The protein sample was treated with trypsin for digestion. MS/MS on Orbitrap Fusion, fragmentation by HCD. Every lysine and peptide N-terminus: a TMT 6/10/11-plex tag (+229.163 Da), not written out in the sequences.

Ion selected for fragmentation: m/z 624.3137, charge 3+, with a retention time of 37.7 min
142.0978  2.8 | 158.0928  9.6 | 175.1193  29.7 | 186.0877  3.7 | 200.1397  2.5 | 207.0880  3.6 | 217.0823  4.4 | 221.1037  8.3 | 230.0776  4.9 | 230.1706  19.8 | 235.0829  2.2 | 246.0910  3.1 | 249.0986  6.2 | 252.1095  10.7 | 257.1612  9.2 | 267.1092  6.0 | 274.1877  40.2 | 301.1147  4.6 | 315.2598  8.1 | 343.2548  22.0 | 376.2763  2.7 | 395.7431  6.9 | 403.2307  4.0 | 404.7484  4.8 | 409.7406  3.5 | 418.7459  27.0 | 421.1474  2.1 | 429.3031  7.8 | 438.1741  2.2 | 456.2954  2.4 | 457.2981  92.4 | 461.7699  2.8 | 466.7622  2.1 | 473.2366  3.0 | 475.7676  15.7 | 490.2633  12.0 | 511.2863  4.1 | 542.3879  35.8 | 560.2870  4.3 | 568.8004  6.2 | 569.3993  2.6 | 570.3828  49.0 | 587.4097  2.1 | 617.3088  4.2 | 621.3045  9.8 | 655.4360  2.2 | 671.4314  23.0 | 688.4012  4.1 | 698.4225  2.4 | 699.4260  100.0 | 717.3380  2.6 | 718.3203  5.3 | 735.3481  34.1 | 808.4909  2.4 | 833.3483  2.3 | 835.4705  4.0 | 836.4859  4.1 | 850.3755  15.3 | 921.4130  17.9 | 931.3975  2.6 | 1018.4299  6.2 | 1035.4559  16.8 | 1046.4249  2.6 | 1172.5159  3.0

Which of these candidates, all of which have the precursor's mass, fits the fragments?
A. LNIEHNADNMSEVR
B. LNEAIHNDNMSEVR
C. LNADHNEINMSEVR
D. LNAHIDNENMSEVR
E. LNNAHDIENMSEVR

(A)
Tally of matched b and y ions: 19 for A, 11 for B, 9 for C, 9 for D and 9 for E.

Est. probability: 99%
Peaks accounted for: 699.4260: b4, 457.2981: b2, 570.3828: b3, 274.1877: y2, 542.3879: a3, 735.3481: y6, 175.1193: y1, 418.7459: b5++, 671.4314: a4, 343.2548: b1, 230.1706: tag ion, 921.4130: y8, 1035.4559: y9, 475.7676: b6++, 850.3755: y7, 490.2633: y4, 252.1095: internal HN, 621.3045: y5, 158.0928: y1-NH3, 257.1612: y2-NH3, 315.2598: a1, 429.3031: a2, 249.0986: internal EH-H2O, 1018.4299: y9-NH3, 568.8004: b8++, 267.1092: internal EH, 718.3203: y6-NH3, 230.0776: internal DN, 301.1147: internal NAD, 217.0823: internal SE, 560.2870: b8-NH3++, 617.3088: b9-NH3++, 836.4859: b5, 511.2863: b7++, 403.2307: y3, 186.0877: internal NA, 409.7406: b5-H2O++, 246.0910: internal NM, 473.2366: y4-NH3, 1172.5159: y10, 717.3380: y6-H2O, 808.4909: a5, 833.3483: y7-NH3, 438.1741: internal HNAD, 466.7622: b6-H2O++